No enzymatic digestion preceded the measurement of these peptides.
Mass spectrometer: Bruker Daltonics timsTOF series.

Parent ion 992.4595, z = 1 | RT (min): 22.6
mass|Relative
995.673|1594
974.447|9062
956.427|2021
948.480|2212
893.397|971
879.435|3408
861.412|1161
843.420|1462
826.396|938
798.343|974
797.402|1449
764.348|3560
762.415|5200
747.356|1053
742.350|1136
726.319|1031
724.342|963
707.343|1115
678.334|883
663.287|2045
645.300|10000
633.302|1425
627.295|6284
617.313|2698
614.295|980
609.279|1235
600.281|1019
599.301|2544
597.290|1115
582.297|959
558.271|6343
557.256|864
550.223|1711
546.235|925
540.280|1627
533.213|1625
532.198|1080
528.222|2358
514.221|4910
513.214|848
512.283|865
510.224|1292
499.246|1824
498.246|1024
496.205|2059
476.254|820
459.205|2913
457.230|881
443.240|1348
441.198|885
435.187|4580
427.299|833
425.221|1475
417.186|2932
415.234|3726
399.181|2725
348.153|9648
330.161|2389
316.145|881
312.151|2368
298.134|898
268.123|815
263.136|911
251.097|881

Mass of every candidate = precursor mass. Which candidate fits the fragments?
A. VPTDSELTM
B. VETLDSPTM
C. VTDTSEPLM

B: VETLDSPTM.

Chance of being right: 0.99
Fragment annotation:
  251.10 y2+
  298.13 internal LDS-H2O
  316.15 internal LDS
  330.16 b3+
  348.15 y3+
  417.19 y4-H2O+
  425.22 b4-H2O+
  435.19 y4+
  443.24 b4+
  459.21 internal ETLD
  532.20 y5-H2O+
  540.28 b5-H2O+
  550.22 y5+
  558.27 b5+
  617.31 a6+
  627.30 b6-H2O+
  645.30 b6+
  663.29 y6+
  724.34 b7-H2O+
  742.35 b7+
  764.35 y7+
  843.42 b8+
  893.40 y8+
  974.45 p-H2O+